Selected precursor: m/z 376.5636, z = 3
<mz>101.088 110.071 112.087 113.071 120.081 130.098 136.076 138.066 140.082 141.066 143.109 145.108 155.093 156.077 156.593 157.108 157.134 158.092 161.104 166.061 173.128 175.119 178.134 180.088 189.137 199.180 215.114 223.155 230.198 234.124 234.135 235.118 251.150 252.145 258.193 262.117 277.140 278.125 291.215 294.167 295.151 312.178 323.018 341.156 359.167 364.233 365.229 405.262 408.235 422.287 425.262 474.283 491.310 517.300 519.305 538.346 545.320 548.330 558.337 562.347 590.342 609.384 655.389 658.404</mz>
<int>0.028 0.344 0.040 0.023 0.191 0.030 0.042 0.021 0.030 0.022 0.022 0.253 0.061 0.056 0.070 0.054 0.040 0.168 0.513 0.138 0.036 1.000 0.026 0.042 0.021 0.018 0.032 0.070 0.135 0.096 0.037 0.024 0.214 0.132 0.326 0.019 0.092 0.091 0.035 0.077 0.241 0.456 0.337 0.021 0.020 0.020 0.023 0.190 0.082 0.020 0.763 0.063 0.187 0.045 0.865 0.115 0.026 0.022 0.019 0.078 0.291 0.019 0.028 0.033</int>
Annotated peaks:
175.119  y_1 +R
312.178  y_2 +H
156.593  y_2(2+)
425.262  y_3 +I
538.346  y_4 +I
609.384  y_5 +A
258.193  b_1 +(+144.10)-L
405.262  b_2 +F
519.305  b_3 +N
590.342  b_4 +A
157.108  y_1-H2O
158.092  y_1-NH3
294.167  y_2-H2O
295.151  y_2-NH3
408.235  y_3-NH3
230.198  a_1
491.310  a_3
562.347  a_4
223.155  int(IH-CO)
234.124  int(FN-CO)
251.150  int(IH)
262.117  int(FN)
364.233  int(IIH)
110.071  immonium H
112.087  immonium R-NH3
120.081  immonium F
145.108  whole tag
Peptide call: (+144.10)-LFNAIIHR
Estimated confidence: secure, 99%
PTMs: an iTRAQ 4-plex tag on the N-terminus; Theoretical neutral mass: 1126.6733 Da; Precursor error: -3.8 ppm; Share of listed intensity explained: 74%; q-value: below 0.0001; Observed mass: 1126.669 Da; Residues whose order the peaks leave open: none

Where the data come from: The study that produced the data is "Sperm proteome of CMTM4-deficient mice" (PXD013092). Taxonomy: Mus musculus. Sample details: material: sperm; itraq mix: Cmtm4 knockout and wild type. Digest: trypsin. Data were collected on Q Exactive.